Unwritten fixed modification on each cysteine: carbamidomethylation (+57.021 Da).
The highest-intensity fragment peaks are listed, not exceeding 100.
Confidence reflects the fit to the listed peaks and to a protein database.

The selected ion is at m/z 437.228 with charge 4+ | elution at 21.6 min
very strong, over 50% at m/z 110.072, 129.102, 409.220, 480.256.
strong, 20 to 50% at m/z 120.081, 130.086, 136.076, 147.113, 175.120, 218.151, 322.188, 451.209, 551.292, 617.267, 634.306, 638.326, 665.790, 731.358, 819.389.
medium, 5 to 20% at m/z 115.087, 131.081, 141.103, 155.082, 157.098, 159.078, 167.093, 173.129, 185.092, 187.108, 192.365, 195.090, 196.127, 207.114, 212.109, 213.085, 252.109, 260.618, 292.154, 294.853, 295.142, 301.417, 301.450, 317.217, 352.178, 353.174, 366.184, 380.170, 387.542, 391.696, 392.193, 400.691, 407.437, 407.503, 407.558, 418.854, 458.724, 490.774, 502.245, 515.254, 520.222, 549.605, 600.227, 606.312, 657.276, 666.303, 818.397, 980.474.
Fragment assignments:
175.120 y1 +R
322.188 y2 +F
409.220 y3 +S
480.256 y4 +A
551.292 y5 +A
980.474 y10
638.326 b6
392.193 y3-NH3
141.103 b3-H2O^2
110.072 immonium H
120.081 immonium F
Sequence: KVAHSDKPGSTSAASFR
Confidence: 90%
Molecular formula: C74H120N24O25
Calculated monoisotopic mass: 1744.8856 Da
Bond coverage: 7 of 16
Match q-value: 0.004

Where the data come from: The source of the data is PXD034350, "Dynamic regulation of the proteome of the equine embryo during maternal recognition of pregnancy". The origin of the sample is Equus caballus. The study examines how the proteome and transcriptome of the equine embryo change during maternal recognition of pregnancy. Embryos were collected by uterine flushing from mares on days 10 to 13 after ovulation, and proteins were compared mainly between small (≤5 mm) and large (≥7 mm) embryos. Cleaved with trypsin. Which instrument and fragmentation? Q Exactive HF and HCD.